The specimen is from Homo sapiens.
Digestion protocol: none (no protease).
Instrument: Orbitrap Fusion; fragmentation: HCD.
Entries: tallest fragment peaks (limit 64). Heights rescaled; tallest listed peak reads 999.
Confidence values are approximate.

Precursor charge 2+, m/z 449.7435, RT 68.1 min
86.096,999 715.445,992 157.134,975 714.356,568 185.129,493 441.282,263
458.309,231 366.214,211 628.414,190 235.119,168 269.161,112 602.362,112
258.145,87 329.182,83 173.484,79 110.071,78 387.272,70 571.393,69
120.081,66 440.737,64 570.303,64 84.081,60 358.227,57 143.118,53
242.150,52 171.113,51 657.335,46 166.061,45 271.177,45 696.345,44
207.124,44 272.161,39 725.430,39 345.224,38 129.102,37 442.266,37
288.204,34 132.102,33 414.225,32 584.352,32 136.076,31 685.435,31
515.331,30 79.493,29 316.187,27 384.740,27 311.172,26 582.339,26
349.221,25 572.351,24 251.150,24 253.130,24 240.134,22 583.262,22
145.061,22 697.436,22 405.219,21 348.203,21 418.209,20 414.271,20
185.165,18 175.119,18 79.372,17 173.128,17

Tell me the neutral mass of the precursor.
897.472 Da, found by subtracting 1.00728 from the m/z and multiplying the difference by 2.

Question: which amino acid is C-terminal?
Leucine or isoleucine (L/I).

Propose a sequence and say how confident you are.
{"ALGSGFPHL": "99%"}

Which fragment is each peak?
ion	m/z
y1	132.10
y2	269.16
y3	366.21
y5	570.30
y6	657.34
y7	714.36
y8++	414.23
b2	185.13
b3	242.15
b4	329.18
y2-H2O	251.15
y3-H2O	348.20
y7-H2O	696.35
y8-H2O++	405.22
b4-H2O	311.17
a2	157.13
p-H2O++	440.74
int LG-CO	143.12
int GS	145.06
int LG	171.11
int PH-CO	207.12
int PH	235.12
int LGS-H2O	240.13
int LGS	258.15
immonium L/I	86.10
immonium H	110.07
immonium F	120.08
Probably co-isolated: ALSGLAVRL [z=2] - b3 272.16, y2 288.20, y3 387.27, b5 442.27, y4 458.31, y5 571.39, y6 628.41, y7 715.45